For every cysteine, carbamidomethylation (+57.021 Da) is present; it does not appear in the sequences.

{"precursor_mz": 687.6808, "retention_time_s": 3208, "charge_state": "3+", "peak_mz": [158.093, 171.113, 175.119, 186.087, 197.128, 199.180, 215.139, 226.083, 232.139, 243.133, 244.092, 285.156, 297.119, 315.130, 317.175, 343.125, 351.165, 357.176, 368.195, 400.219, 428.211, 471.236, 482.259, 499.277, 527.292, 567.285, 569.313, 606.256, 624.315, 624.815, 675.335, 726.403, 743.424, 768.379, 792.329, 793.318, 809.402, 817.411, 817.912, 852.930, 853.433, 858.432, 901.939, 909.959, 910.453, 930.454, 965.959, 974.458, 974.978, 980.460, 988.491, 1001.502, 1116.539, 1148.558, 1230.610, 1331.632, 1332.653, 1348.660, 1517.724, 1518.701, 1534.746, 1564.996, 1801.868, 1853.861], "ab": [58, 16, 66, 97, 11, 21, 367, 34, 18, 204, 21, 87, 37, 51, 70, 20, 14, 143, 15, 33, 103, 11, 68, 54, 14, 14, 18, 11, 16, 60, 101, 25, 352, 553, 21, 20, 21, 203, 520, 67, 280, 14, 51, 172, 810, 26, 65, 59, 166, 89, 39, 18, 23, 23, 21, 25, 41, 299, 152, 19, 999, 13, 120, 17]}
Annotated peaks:
ion	m/z
y1	175.119
y6	743.424
y9^2+	567.285
y10^2+	624.315
y11	1348.660
y12	1534.746
y13^2+	817.411
y14^2+	852.930
y15^2+	909.959
b2	243.133
b3	357.176
b4	428.211
y1-17	158.093
y4-17	499.277
y6-17	726.403
y8-17	988.491
y9-17	1116.539
y11-17	1331.632
y12-17	1517.724
y15-17	1801.868
y16-17^2+	965.959
a2	215.139
a4	400.219
internal AV	171.113
internal NA	186.087
internal EN-18	226.083
internal EN	244.092
internal NAV	285.156
internal ENA-18	297.119
internal ENA	315.130
internal NAVW	471.236
Best match: LENAVWTNQFDNIANRR
Conf.: confident, 99%
Mods: none
Calculated mass: 2060.0188 Da
Error: +0.9 ppm
Share of listed intensity explained: 55%
Protein match: Cysteine synthase 1 (SMACR_02214, A0A8S8ZU07)
Position in protein: 235-251
Residues whose order the peaks leave open: L1-E2, Q9-D11, N12-R16

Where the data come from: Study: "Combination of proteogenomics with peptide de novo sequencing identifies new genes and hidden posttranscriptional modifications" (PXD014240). Species of origin: Sordaria macrospora. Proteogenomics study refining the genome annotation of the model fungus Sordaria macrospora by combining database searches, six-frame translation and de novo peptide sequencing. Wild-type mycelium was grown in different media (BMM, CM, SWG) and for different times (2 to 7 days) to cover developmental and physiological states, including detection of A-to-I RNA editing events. Conditions of this sample: strain: R19027 (wild type); genotype: wild type; genome: PRJNA391581; material: mycelium; time: 7 days; medium: BMM liquid medium; method: trypsin digestion, pH 8. Enzyme used for proteolysis: trypsin.